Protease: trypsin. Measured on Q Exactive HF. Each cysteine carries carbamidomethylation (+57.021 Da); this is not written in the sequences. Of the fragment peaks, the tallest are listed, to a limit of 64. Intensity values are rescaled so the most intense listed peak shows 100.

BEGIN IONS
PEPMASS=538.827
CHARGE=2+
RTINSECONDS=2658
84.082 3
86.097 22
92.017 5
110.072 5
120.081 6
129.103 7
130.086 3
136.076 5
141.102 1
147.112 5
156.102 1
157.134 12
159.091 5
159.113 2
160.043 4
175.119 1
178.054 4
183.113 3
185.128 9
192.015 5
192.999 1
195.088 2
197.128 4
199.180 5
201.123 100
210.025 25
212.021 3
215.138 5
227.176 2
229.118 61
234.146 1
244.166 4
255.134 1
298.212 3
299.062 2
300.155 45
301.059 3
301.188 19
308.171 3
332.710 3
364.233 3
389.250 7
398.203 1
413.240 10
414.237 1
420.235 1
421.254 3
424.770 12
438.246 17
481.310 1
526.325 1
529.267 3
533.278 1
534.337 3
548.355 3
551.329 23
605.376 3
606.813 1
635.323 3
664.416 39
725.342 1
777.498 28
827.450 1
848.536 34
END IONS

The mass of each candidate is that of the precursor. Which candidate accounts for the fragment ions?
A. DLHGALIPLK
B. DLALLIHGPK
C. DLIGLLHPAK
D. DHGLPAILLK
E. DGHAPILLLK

Answer: B (DLALLIHGPK). The number of matched b and y ions is 5 for A, 16 for B, 5 for C, 2 for D and 2 for E.

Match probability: 0.99
Ion assignments: 201.123 a2, 229.118 b2, 300.155 b3, 664.416 y6, 848.536 y8, 777.498 y7, 551.329 y5, 86.097 immonium L/I, 301.188 y3, 438.246 y4, 424.770 y8++, 157.134 int LA-CO, 413.240 b4, 185.128 int LA, 129.103 y1-H2O, 389.250 y7++, 110.072 immonium H, 147.112 y1, 199.180 int LL-CO, 244.166 y2, 298.212 int LAL, 130.086 y1-NH3, 84.082 immonium K-NH3, 332.710 y6++, 308.171 int IHG, 364.233 int LIH, 421.254 int LIHG, 195.088 int HG, 227.176 int LL, 526.325 b5, 481.310 y9++, 420.235 y4-H2O